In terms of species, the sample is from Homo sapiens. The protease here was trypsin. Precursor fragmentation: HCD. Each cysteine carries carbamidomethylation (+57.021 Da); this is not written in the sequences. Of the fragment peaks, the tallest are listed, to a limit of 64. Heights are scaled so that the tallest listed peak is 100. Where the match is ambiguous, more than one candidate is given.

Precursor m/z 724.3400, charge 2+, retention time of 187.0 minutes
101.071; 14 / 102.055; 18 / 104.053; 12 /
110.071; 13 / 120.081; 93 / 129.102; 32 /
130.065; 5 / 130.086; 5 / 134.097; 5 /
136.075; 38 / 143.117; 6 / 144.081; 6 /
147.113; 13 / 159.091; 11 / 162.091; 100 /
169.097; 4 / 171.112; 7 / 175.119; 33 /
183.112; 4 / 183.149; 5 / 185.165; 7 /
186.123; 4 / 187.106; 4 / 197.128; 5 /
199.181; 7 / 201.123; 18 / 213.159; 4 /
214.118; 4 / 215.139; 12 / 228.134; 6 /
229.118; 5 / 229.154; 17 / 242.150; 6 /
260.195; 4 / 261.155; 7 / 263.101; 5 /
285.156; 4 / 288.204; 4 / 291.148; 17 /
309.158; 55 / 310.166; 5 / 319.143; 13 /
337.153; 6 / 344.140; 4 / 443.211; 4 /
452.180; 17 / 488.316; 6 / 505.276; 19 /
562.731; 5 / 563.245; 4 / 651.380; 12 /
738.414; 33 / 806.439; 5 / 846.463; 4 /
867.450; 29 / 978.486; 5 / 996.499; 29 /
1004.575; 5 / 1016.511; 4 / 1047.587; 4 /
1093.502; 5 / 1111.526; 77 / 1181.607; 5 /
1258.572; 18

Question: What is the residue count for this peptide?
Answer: 11 amino acid residues.

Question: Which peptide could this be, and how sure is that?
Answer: (ac)-FFDEESYSLLR [99%]

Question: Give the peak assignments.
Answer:
102.06,imm. E
120.08,imm. F
136.08,imm. Y
162.09,a1
175.12,y1
183.11,int SL-18
201.12,int SL
263.10,int FD
288.20,y2
309.16,a2
319.14,b2-18
337.15,b2
452.18,b3
488.32,y4
651.38,y5
738.41,y6
867.45,y7
978.49,y8-18
996.50,y8
1093.50,y9-18
1111.53,y9
1258.57,y10

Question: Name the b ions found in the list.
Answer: b2 and b3.

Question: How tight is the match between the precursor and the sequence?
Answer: With a calculated m/z of 724.3406, the error comes to -0.9 ppm.

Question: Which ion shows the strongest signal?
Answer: m/z 162.091 corresponds to a1, i.e. the first residue (F), charge 1+, minus CO.

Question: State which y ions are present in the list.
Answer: y1, y2, y4, y5, y6, y7, y8, y9 and y10.